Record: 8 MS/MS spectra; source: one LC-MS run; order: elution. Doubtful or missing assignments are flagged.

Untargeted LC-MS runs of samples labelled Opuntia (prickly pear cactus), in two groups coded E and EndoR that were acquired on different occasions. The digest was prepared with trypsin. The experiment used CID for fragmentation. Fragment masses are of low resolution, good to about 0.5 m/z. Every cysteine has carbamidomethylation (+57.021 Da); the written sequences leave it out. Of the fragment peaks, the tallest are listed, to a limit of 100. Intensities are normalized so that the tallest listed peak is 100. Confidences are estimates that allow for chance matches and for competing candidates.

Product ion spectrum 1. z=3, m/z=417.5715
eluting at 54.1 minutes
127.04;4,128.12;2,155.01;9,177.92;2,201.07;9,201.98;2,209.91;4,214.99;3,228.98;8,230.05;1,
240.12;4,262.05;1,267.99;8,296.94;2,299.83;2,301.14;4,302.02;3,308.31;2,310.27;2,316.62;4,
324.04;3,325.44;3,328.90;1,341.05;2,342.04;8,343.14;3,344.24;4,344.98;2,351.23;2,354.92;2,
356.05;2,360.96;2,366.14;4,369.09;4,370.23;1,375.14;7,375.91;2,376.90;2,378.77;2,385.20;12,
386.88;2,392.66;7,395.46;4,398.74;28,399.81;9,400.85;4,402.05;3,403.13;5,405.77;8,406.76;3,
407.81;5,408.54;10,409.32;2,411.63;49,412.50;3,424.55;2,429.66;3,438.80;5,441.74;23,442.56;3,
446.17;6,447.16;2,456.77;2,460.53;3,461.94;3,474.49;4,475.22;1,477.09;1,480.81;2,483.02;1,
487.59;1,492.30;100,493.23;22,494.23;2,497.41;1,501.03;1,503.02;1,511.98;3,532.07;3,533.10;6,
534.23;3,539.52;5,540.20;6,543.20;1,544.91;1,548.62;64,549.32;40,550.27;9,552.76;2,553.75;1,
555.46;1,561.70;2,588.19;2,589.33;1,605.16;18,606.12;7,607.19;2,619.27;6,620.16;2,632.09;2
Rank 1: GPLTLHWALSR
How sure: 99%
Also possible: none close
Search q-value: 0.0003
Fragment annotation:
| m/z | ion |
|---|---|
| 127.04 | a2 |
| 155.01 | b2 |
| 240.12 | a3 |
| 267.99 | b3 |
| 369.09 | b4 |
| 370.23 | b4 isotope |
| 375.14 | y3 |
| 385.20 | y6++ |
| 398.74 | y10+++ |
| 411.63 | precursor-H2O+++ |
| 441.74 | y7++ |
| 446.17 | y4 |
| 447.16 | y4 isotope |
| 492.30 | y8++ |
| 548.62 | y9++ |
| 619.27 | b6 |
| 620.16 | b6 isotope |

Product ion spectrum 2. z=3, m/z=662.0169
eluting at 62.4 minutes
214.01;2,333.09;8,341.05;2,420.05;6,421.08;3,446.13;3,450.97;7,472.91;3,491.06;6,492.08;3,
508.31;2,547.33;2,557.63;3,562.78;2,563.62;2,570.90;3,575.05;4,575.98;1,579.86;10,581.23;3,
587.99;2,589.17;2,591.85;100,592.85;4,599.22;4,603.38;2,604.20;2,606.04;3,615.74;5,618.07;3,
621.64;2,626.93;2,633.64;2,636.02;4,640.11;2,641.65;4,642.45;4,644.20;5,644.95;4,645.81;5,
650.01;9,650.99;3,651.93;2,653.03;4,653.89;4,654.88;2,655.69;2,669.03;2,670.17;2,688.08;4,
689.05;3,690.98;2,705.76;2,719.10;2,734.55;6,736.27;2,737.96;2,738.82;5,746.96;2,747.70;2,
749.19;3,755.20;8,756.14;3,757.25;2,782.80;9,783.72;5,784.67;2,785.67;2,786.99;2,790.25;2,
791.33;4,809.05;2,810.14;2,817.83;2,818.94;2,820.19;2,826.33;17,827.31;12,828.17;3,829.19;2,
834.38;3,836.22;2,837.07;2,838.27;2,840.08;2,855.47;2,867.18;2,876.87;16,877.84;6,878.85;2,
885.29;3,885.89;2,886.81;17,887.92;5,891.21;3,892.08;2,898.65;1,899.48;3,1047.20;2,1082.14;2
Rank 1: NVVEAEIAPGLGETLASGTR
How sure: 99%
Also possible: none close
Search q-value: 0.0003
Fragment annotation:
| m/z | ion |
|---|---|
| 214.01 | b2 |
| 333.09 | y3 |
| 420.05 | y4 |
| 491.06 | y5 |
| 579.86 | y12++ |
| 755.20 | b7 |
| 756.14 | b7 isotope |
| 782.80 | b16++ |
| 826.33 | b8 or b17++ |
| 834.38 | y8 |
| 876.87 | y18-H2O++ |
| 885.89 | y18++ |
| 891.21 | y9 |

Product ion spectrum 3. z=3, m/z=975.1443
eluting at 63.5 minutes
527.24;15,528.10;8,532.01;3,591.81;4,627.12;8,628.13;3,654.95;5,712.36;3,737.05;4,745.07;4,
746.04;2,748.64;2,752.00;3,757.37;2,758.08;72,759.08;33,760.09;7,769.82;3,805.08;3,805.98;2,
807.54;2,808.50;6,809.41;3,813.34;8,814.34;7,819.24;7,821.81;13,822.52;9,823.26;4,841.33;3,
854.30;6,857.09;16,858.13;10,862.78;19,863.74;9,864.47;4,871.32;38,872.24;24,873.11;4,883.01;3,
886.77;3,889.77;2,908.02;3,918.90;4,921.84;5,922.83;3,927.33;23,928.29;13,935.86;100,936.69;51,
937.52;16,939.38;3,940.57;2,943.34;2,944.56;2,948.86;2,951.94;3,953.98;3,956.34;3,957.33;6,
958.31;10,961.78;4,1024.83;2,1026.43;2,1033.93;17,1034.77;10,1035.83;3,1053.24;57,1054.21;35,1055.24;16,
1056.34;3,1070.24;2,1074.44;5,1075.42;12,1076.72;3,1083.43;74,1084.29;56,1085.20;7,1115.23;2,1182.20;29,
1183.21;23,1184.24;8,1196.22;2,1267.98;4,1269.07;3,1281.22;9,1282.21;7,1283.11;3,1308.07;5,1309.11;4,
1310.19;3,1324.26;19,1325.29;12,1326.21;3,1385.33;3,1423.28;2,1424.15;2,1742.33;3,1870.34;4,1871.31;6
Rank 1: FNQPIFHCNNISGLVEPVVPENENR
How sure: 99%
Also possible: none close
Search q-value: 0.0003
Fragment annotation:
| m/z | ion |
|---|---|
| 527.24 | y9++ |
| 532.01 | y4 |
| 758.08 | y6 |
| 759.08 | y6 isotope |
| 821.81 | b14++ |
| 857.09 | y7 |
| 858.13 | y7 isotope |
| 862.78 | b15-NH3++ or b15-H2O++ |
| 871.32 | b15++ |
| 927.33 | b16-NH3++ or b16-H2O++ |
| 935.86 | b16++ |
| 956.34 | y8 |
| 1033.93 | b18++ |
| 1053.24 | y9 |
| 1054.21 | y9 isotope |
| 1083.43 | b19++ |
| 1182.20 | y10 |
| 1183.21 | y10 isotope |
| 1281.22 | y11 |
| 1282.21 | y11 isotope |
| 1385.33 | b11 |

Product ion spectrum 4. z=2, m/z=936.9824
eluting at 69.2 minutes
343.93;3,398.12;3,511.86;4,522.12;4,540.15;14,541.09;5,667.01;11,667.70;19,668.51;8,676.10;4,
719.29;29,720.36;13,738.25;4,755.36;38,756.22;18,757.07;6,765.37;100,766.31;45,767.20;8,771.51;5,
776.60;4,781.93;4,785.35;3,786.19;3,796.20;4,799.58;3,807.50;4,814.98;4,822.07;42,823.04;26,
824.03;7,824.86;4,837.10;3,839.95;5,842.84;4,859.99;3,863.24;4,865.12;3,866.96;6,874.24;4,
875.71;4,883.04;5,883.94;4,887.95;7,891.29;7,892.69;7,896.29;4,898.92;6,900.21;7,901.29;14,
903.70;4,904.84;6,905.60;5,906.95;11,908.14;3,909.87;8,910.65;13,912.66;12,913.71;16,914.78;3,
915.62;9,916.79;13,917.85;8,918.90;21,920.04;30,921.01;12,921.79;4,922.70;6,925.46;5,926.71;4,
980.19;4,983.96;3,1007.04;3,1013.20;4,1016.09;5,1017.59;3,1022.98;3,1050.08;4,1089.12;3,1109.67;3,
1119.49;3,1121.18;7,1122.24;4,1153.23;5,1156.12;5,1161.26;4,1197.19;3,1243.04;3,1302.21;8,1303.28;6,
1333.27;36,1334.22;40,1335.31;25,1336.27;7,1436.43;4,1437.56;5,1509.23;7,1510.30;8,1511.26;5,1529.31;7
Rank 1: TELPVPDNALFCGALQK
How sure: 75%
Also possible: none close
Fragment annotation:
| m/z | ion |
|---|---|
| 343.93 | b3 |
| 522.12 | b5-H2O |
| 540.15 | b5 |
| 541.09 | b5 isotope |
| 667.01 | y12++ |
| 676.10 | y6 |
| 765.37 | y14++ |
| 822.07 | y15++ |
| 1121.18 | y10 |
| 1122.24 | y10 isotope |
| 1197.19 | b11 |
| 1333.27 | y12 |

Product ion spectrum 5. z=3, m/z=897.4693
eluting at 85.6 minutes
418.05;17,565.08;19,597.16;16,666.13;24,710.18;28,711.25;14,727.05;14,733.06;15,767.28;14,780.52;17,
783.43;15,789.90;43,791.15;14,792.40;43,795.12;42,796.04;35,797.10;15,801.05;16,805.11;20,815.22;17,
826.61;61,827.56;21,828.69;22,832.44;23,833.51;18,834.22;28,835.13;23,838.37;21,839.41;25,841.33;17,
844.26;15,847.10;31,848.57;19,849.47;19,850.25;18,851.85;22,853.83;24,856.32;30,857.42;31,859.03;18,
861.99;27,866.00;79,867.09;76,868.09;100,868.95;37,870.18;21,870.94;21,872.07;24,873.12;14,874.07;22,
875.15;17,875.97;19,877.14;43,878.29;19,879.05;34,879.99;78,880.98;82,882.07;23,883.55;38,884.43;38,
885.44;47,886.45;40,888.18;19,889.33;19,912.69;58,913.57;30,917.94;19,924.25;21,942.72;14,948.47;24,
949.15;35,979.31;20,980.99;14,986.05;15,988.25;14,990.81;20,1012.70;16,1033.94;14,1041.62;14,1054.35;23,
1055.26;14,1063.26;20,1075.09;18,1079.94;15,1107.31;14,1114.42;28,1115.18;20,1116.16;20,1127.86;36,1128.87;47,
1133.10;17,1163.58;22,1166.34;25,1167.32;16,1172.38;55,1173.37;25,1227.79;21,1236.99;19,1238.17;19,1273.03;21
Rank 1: LDGLVVIGGVTSNTDAAQLAETFAEAK
How sure: 90%
Also possible: none close
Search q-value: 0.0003
Fragment annotation:
| m/z | ion |
|---|---|
| 418.05 | y4 |
| 792.40 | b17++ |
| 795.12 | y7 |
| 834.22 | y16++ |
| 884.43 | y17++ |
| 948.47 | b20++ |
| 979.31 | y9 |

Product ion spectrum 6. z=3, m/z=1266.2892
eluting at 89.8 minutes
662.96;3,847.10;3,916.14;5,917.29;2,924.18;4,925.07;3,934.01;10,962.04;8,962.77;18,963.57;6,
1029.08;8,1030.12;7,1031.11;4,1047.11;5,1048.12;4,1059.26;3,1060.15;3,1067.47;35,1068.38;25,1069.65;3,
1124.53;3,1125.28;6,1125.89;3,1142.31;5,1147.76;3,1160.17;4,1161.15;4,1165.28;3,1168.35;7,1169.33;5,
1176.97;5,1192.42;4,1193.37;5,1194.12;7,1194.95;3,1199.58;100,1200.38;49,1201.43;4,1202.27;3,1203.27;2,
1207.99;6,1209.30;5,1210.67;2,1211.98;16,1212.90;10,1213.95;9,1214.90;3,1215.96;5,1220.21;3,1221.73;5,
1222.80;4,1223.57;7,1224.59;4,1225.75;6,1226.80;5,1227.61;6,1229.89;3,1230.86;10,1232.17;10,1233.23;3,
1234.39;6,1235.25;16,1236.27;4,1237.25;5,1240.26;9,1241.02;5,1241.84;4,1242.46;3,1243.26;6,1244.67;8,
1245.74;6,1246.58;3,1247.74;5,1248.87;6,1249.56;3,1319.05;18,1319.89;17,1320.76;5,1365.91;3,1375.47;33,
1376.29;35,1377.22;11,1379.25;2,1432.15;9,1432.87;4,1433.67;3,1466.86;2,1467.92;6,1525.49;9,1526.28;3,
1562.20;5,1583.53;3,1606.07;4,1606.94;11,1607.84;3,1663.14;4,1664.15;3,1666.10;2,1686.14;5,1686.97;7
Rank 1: EAPEGTYDAIIVDSSDPIGPAQELFEKPFFESVAK
How sure: 90%
Also possible: none close
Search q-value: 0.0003
Fragment annotation:
| m/z | ion |
|---|---|
| 934.01 | y16++ |
| 962.77 | y17++ |
| 1067.47 | y19++ |
| 1199.58 | y33+++ |
| 1211.98 | y22++ |
| 1235.25 | b24++ |
| 1319.05 | y24++ |
| 1375.47 | y25++ |
| 1432.15 | y26++ |
| 1525.49 | y28++ |
| 1606.94 | y29++ |

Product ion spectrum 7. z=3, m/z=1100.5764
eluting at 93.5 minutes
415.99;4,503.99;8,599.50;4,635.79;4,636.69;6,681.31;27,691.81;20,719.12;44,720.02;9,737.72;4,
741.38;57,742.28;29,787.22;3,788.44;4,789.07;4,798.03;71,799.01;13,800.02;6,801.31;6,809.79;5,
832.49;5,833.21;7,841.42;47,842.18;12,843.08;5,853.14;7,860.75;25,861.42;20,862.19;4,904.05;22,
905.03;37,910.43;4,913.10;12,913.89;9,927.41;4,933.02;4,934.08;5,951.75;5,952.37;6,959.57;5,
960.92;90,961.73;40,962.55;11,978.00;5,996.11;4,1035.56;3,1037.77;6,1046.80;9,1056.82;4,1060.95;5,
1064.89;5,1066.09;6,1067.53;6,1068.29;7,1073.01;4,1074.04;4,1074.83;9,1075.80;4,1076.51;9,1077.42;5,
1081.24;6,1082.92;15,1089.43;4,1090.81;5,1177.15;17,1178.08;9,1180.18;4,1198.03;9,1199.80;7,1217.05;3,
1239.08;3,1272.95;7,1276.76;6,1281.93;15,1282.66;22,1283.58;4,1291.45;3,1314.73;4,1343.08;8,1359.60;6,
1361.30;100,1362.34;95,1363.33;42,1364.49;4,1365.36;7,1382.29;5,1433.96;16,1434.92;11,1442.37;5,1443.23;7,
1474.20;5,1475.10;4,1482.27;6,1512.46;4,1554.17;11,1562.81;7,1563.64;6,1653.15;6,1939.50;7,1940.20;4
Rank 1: TANEPSAGTQAAVALVLSGSLPSPFTISQTDLR
How sure: 90%
Also possible: none close
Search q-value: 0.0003
Fragment annotation:
| m/z | ion |
|---|---|
| 415.99 | b4 |
| 503.99 | y4 |
| 681.31 | y12++ |
| 691.81 | b15++ |
| 719.12 | y6 |
| 720.02 | y6 isotope |
| 741.38 | b16++ |
| 798.03 | b17++ |
| 841.42 | b18++ |
| 853.14 | y16++ |
| 860.75 | b19-H2O++ |
| 904.05 | b20-H2O++ |
| 913.10 | b20++ |
| 960.92 | b21-H2O++ |
| 1081.24 | b12-H2O |
| 1177.15 | y10 |
| 1178.08 | y10 isotope |
| 1180.18 | b13-H2O |
| 1281.93 | b27-H2O++ |
| 1361.30 | y12 |
| 1362.34 | y12 isotope |
| 1365.36 | b15-NH3 |
| 1382.29 | b15 |
| 1433.96 | y29-NH3++ or y29-H2O++ |
| 1442.37 | y29++ |
| 1554.17 | b32-H2O++ |

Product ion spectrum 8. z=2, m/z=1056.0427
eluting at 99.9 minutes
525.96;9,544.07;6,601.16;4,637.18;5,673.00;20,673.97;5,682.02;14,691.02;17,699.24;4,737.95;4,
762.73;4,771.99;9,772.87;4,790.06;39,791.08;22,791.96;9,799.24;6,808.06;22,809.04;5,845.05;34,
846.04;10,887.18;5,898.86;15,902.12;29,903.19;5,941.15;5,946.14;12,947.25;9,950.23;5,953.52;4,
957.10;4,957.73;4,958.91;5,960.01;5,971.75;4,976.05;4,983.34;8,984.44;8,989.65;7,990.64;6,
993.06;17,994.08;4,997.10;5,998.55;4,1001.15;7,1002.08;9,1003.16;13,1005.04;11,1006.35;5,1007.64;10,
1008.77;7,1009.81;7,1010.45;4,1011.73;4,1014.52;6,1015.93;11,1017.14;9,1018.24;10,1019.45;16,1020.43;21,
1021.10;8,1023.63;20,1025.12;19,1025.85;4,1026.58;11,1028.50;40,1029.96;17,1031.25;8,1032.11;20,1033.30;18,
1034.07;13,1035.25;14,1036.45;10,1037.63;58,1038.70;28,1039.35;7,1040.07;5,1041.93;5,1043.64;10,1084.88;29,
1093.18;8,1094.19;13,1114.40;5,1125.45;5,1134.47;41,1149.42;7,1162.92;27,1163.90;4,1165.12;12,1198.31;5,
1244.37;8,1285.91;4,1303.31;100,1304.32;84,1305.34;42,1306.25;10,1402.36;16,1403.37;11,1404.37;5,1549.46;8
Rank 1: EGGCGTFVPLFFNLINAVR
How sure: 90%
Also possible: none close
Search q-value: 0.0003
Fragment annotation:
| m/z | ion |
|---|---|
| 691.02 | b7-H2O |
| 790.06 | b8-H2O |
| 791.08 | b8-H2O isotope |
| 799.24 | y7 |
| 808.06 | b8 |
| 809.04 | b8 isotope |
| 887.18 | b9-H2O |
| 946.14 | y8 |
| 947.25 | y8 isotope |
| 1018.24 | b10 |
| 1093.18 | y9 |
| 1165.12 | b11 |
| 1303.31 | y11 |
| 1304.32 | y11 isotope |
| 1402.36 | y12 |
| 1403.37 | y12 isotope |
| 1549.46 | y13 |